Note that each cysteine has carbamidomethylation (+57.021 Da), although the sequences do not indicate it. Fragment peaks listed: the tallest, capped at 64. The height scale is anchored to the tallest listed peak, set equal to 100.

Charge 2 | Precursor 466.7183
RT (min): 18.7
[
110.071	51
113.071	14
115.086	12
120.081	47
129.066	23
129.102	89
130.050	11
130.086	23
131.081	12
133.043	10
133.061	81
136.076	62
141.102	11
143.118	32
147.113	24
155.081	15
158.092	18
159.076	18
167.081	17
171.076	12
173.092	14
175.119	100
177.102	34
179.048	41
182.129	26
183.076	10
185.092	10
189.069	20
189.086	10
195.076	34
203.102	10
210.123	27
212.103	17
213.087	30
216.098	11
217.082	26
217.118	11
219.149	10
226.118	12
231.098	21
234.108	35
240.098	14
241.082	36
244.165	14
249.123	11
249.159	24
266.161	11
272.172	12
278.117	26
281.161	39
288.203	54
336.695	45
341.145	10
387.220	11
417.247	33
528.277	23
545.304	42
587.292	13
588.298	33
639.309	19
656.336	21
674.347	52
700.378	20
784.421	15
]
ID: EEEQELR, probability 99%
Modified residues: none
Monoisotopic mass: 931.4247 Da
Explained intensity: 24%
Backbone bonds with an ion: 5 of 6
Protein's organism: Bos taurus
Neutral mass: 931.422 Da
Specificity: one end was not made by the enzyme
Residues the ladder does not order: none
Annotation: 175.119 -> y1; 288.203 -> y2; 674.347 -> y5; 545.304 -> y4; 241.082 -> b2-H2O; 417.247 -> y3; 528.277 -> y4-NH3; 231.098 -> a2; 656.336 -> y5-H2O; 158.092 -> y1-NH3

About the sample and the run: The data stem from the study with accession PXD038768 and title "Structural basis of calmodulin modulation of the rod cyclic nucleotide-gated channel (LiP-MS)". The sample originates from Bos taurus. Digestion: trypsin. For these measurements the instrument was Orbitrap Exploris 480 and fragmentation was done by HCD.